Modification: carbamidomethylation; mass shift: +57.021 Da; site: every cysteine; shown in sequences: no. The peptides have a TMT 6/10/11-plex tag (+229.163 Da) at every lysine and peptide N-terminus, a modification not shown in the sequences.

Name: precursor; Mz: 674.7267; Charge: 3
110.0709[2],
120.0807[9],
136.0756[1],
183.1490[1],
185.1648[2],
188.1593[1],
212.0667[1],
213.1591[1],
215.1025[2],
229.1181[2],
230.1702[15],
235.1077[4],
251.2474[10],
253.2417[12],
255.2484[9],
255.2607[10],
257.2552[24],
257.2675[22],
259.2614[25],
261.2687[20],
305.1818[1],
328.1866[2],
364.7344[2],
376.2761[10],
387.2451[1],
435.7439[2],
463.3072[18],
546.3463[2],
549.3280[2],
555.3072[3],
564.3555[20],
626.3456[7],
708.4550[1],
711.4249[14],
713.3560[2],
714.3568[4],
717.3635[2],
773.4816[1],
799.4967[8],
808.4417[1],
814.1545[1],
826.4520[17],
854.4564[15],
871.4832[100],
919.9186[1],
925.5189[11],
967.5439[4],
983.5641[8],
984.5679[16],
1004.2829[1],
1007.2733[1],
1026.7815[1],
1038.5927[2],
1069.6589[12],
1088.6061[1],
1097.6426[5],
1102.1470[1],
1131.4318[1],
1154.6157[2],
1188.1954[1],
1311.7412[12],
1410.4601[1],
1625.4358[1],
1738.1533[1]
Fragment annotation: y1 at 376.2761 | y2 at 463.3072 | y3 at 564.3555 | y4 at 711.4249 | y5 at 826.4520 | y6 at 925.5189 | y7 at 1038.5927 | b6 at 871.4832 | b7 at 984.5679 | b8 at 1097.6426 | b8^2 at 549.3280 | b10 at 1311.7412 | y3-H2O at 546.3463 | y5-H2O at 808.4417 | b3-NH3 at 555.3072 | b4-NH3 at 626.3456 | b6-NH3 at 854.4564 | b7-NH3 at 967.5439 | a8 at 1069.6589 | IV-CO internal at 185.1648 | IV internal at 213.1591 | VD internal at 215.1025 | LD internal at 229.1181 | IVD internal at 328.1866 | immonium F at 120.0807 | cleaved tag at 230.1702
Matches:
* GREALDIIVDFTSK, 99%
Precursor neutral mass: 2021.158 Da; Residues whose order the peaks leave open: G1-D6

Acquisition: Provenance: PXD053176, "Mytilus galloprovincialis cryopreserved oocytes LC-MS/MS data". Taxon: Mytilus galloprovincialis. Sample details: material: oocytes; multiplexed conditions: seawater control, DMSO 1.5 M, ethylene glycol 1.5 M, each cryoprotectant with flash freezing or monitored slow freezing; fraction: 6. The proteins underwent trypsin digestion. The mass spectrometer was LTQ Orbitrap Elite.